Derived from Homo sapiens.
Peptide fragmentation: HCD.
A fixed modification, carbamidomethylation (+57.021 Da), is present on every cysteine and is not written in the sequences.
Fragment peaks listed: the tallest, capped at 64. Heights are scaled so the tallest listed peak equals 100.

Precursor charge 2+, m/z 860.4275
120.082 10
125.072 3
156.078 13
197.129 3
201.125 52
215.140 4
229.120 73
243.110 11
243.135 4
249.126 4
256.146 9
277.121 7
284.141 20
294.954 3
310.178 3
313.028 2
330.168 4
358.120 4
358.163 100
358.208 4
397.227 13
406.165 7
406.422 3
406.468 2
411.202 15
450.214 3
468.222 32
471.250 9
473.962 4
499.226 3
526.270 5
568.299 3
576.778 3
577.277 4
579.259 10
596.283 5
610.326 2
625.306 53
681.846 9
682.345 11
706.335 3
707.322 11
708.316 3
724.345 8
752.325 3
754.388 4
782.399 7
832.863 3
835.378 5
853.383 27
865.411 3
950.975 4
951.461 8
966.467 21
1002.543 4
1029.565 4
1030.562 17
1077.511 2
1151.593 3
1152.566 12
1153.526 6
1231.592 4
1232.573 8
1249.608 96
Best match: DLELPWLEQQGPASH
Confidence: 99%
Modifications: none
Formula: C77H114N20O25
Mass error: +8.2 ppm
Intensity explained: 83%
Bonds covered: 12 of 14
Source protein: Gastrin (GAST, P01350)
Observed mass: 1718.840 Da
Peaks accounted for: 358.163 is b3; 1249.608 is y11; 229.120 is b2; 625.306 is y11^2+; 201.125 is a2; 468.222 is y5; 853.383 is y8; 966.467 is y9; 284.141 is PW internal; 411.202 is y4; 156.078 is y1; 397.227 is LPW internal; 1152.566 is y10; 707.322 is y7-NH3; 243.110 is y2; 682.345 is y12^2+ M+1; 579.259 is y6-NH3; 256.146 is PW-CO internal; 681.846 is y12^2+; 471.250 is b4; 724.345 is y7; 1232.573 is y11-NH3; 596.283 is y6; 835.378 is y8-H2O; 526.270 is ELPW internal; 215.140 is LE-CO internal; 754.388 is b6; 243.135 is LE internal; 1231.592 is y11-H2O; 330.168 is a3; 577.277 is y10^2+ M+1; 706.335 is y7-H2O; 450.214 is y5-H2O; 568.299 is b5; 576.778 is y10^2+